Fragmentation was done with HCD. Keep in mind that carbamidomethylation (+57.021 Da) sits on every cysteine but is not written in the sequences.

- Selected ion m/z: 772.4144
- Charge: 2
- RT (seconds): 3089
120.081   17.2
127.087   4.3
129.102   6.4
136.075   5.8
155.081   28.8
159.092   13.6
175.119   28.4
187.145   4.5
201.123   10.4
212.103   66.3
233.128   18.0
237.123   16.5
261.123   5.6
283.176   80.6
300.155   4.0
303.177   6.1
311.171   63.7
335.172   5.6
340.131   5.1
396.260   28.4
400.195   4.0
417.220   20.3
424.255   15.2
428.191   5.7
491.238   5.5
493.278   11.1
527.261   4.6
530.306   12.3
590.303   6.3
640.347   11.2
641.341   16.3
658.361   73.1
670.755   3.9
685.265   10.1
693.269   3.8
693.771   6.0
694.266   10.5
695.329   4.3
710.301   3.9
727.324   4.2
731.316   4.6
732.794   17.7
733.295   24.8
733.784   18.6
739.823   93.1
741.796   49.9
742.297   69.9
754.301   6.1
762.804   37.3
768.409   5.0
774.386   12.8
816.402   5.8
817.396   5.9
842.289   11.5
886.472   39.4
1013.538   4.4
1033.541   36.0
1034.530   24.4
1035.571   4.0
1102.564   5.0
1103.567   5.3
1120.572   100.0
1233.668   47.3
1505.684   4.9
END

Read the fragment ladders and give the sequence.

Precursor (2+) at m/z 772.4144: neutral mass 1542.814 Da.

y series read C-terminus first; origin at water plus a proton (19.018):
y1 175.119: +156.101 = R
y2 303.177: +128.058 = Q
y3 417.220: +114.043 = N
y4 530.306: +113.086 = L/I
y? 1033.541: +503.235 = an open gap
y? 1120.572: +87.031 = S
y? 1233.668: +113.096 = L/I
From the last y ion to the intact peptide (MH+): 310.15 = an open gap

b series read N-terminus first; origin at a proton (1.007):
b2 155.081: +154.074 = a gap (could be G + P, in either order)
b3 212.103: +57.022 = G
b4 311.171: +99.068 = V
b5 424.255: +113.084 = L/I
b7 658.361: +234.106 = a gap (could be A + Y, or F + S, or H + P, in either order)
b9 886.472: +228.111 = a gap (could be D + L/I, or E + V, or M + P, in either order)

Across the two ladders, b 658.361 to the complement of y 1033.541: 147.07 = F
Across the two ladders, b 886.472 to the complement of y 530.306: 128.05 = Q

Result: <154.074>GVLSF<228.111>QLNQR, incomplete where a mass is shown. Any L could be I.

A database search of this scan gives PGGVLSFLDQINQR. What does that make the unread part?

154.074 = PG (calculated 154.074)
228.111 = LD (calculated 228.111)
Total: 1542.815 Da calculated, 1542.814 Da from the precursor.

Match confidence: firm
Identified fragments:
175.119,y1
303.177,y2
417.220,y3
530.306,y4
1033.541,y8
1120.572,y9
1233.668,y10
155.081,b2
212.103,b3
311.171,b4
424.255,b5
658.361,b7
886.472,b9
400.195,y3-NH3
641.341,y5-NH3
1102.564,y9-H2O
493.278,b6-H2O
640.347,b7-H2O
127.087,a2
283.176,a4
396.260,a5
201.123,internal LS
120.081,imm(F)
1103.567,y9-H2O isotope